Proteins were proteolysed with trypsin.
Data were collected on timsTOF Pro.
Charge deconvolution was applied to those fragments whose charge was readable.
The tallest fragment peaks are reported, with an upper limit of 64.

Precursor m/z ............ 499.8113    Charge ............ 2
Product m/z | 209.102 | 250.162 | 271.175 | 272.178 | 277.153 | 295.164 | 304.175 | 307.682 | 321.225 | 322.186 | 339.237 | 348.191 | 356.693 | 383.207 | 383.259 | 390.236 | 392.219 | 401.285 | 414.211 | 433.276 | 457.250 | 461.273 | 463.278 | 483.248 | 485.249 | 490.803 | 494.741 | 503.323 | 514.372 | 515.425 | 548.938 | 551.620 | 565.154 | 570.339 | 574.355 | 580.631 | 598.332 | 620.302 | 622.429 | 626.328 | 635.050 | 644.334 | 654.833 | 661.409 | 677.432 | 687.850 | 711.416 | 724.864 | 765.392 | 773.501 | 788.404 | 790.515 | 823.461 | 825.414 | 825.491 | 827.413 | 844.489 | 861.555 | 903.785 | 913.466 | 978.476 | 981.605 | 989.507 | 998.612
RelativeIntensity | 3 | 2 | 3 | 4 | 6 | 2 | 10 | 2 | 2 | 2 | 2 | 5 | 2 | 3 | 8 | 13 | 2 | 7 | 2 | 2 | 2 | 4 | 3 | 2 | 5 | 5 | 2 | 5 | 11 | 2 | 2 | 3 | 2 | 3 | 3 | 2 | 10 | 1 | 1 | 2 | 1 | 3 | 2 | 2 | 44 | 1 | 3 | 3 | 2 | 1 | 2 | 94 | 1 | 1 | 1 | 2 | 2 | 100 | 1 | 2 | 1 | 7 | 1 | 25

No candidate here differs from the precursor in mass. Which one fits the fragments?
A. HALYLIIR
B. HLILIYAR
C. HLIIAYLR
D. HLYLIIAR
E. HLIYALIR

Option A.

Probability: 0.99
Matched peaks: 401.285 (y3) | 514.372 (y4) | 677.432 (y5) | 790.515 (y6) | 861.555 (y7) | 209.102 (b2) | 322.186 (b3) | 485.249 (b4) | 598.332 (b5) | 711.416 (b6) | 271.175 (y2-NH3) | 304.175 (b3-H2O) | 570.339 (a5) | 490.803 (p-H2O^2) | 998.612 (p) | 277.153 (LY internal) | 348.191 (ALY internal) | 390.236 (LYL internal) | 461.273 (ALYL internal) | 503.323 (LYLI internal)